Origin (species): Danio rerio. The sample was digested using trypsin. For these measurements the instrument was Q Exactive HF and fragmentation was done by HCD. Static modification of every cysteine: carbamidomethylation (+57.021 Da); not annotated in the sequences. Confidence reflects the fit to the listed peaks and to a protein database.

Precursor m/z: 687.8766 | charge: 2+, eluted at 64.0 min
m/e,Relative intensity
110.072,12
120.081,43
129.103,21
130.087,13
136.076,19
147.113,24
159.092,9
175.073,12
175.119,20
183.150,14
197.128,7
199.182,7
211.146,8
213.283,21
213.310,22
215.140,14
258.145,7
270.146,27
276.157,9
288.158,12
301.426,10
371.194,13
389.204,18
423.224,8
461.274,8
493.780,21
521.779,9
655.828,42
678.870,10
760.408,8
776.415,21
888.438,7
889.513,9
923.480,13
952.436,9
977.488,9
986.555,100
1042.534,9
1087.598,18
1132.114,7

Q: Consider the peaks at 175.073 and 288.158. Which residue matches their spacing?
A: The step is 113.085; leucine or isoleucine (L/I) has residue mass 113.084 and matches it.

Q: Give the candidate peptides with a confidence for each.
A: SSLTPLSDLSGGLK, probability 99%

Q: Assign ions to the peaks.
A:
986.555: y10
270.146: b3-H2O
147.113: y1
129.103: y1-H2O
493.780: y10++
776.415: y8
1087.598: y11
389.204: b4
183.150: int(PL-CO)
215.140: int(LT)
130.087: y1-NH3
371.194: b4-H2O
288.158: b3
175.073: b2
678.870: p-H2O++
889.513: y9
211.146: int(PL)
461.274: y5
258.145: int(LSG)
197.128: int(LT-H2O)

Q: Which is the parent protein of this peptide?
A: Butyrophilin subfamily 1 member A1-like isoform X1 (LOC141375230, A0AC58G2D6), residues 96 to 109.

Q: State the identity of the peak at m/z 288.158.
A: Ion: b3. m/z: 288.158. Corresponds to the first 3 residues (SSL), charge 1+.

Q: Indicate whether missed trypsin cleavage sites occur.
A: None were missed.